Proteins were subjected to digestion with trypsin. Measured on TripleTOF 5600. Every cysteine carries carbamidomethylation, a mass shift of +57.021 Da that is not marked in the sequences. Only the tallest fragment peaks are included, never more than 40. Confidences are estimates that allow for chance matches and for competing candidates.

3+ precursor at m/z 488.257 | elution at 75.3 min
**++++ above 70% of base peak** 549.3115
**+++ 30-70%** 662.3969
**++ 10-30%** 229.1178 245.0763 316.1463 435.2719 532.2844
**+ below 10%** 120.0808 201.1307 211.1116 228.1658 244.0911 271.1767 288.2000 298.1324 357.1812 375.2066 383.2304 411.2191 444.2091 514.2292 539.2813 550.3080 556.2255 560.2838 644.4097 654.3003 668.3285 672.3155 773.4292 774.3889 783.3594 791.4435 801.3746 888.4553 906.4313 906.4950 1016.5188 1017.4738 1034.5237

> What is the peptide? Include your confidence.
LDSLQDEINFLR
Certainty: high

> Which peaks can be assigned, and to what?
y4 (549.3115), y5 (662.3969), y3 (435.2719), b3 (316.1463), y4-NH3 (532.2844), int DE (245.0763), b2 (229.1178), y2 (288.2000), imm(F) (120.0808), b6 (672.3155), y6 (791.4435), b7 (801.3746), int DSLQ (444.2091), int QD (244.0911), y6-H2O (773.4292), y8 (1034.5237), b4-H2O (411.2191), y2-NH3 (271.1767), b6-H2O (654.3003), b2-H2O (211.1116), b5-H2O (539.2813), b7-H2O (783.3594), y8-H2O (1016.5188), y7-H2O (888.4553)

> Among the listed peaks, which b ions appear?
b2, b3, b6 and b7.

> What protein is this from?
Keratin 8 (A0A8C2IJM2), residues 694 to 705; it is shared, with other genes numbering 22.